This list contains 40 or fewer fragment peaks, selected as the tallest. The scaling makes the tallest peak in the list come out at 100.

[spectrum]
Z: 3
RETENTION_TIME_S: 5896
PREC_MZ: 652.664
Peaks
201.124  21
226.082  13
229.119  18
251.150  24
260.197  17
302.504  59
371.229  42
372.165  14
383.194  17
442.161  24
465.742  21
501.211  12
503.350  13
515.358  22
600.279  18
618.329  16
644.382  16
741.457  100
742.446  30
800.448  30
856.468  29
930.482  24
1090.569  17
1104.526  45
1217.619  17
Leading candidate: WGQEVISGNEDPEGVVLK - 90%
Modified residues: none
Elemental formula: C86H134N22O30
Calculated mass: 1954.9636 Da
Explained intensity: 41%
Cleavages seen: 7 of 17
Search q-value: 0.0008
Organism: Homo sapiens
Order not fixed by the main ion series: W1-Q3, I6-E10, P12-E13, G14-V16, L17-K18
Identified fragments:
741.457 → y7
371.229 → y7++
856.468 → y8
515.358 → y5
600.279 → b5
260.197 → y2
383.194 → int(PEGV)
372.165 → b3
501.211 → b4

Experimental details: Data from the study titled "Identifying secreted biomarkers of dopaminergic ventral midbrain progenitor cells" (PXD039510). The biological material was derived from Homo sapiens. The sample: method: label-free LC-MS/MS, Q Exactive HF-X. Protein digestion was performed with trypsin. Fragment ions were generated by HCD.